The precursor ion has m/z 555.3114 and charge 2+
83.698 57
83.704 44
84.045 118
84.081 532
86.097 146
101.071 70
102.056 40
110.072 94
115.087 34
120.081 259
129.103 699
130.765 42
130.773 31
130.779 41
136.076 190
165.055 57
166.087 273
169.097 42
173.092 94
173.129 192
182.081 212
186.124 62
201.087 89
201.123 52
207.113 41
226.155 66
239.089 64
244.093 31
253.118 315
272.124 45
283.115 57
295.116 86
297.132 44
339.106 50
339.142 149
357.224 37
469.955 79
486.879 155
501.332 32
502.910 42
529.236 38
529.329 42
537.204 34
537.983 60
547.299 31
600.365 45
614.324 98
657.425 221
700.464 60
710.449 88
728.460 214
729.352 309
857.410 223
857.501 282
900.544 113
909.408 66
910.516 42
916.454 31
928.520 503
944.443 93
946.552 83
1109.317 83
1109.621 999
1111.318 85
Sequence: RMKLKAEAY - 99%
Mods: none
Molecular formula: C49H84N14O13S
Calculated monoisotopic mass: 1108.6063 Da
Share of listed intensity explained: 41%
Bonds covered: 5 of 8
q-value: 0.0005
Source protein: Flotillin-2 (FLOT2, Q14254)
Residues: 340-348
Measured neutral mass: 1108.608 Da
What each peak is:
83.698 57 ?
83.704 44 ?
84.045 118 imm. E-H2O
84.081 532 imm. K-NH3
86.097 146 imm. L/I
101.071 70 ?
102.056 40 imm. E
110.072 94 ?
115.087 34 ?
120.081 259 ?
129.103 699 ?
130.765 42 ?
130.773 31 ?
130.779 41 ?
136.076 190 imm. Y
165.055 57 ?
166.087 273 ?
169.097 42 ?
173.092 94 ?
173.129 192 ?
182.081 212 y1
186.124 62 ?
201.087 89 ?
201.123 52 ?
207.113 41 ?
226.155 66 ?
239.089 64 ?
244.093 31 ?
253.118 315 y2
272.124 45 int. AEA
283.115 57 ?
295.116 86 ?
297.132 44 ?
339.106 50 ?
339.142 149 ?
357.224 37 ?
469.955 79 ?
486.879 155 ?
501.332 32 a4
502.910 42 ?
529.236 38 ?
529.329 42 b4
537.204 34 ?
537.983 60 ?
547.299 31 ?
600.365 45 ?
614.324 98 ?
657.425 221 b5
700.464 60 a6
710.449 88 b6-H2O
728.460 214 b6
729.352 309 ?
857.410 223 ?
857.501 282 b7
900.544 113 ?
909.408 66 ?
910.516 42 ?
916.454 31 ?
928.520 503 ?
944.443 93 ?
946.552 83 ?
1109.317 83 ?
1109.621 999 parent
1111.318 85 ?
Likely interfering peptide: TVREQDQSF (2+, m/z 555.27): y1 166.087, b2 201.123, b3 357.224, b5 614.324, b6 729.352, b7 857.410, y7 909.408, b8 944.443

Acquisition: The sample is from Homo sapiens. Sample details: material: leukemic blasts; clinical group: acute myeloid leukemia; extract: MHC class I peptides. The peptides were measured without protease digestion. Analysis was carried out on Q Exactive HF.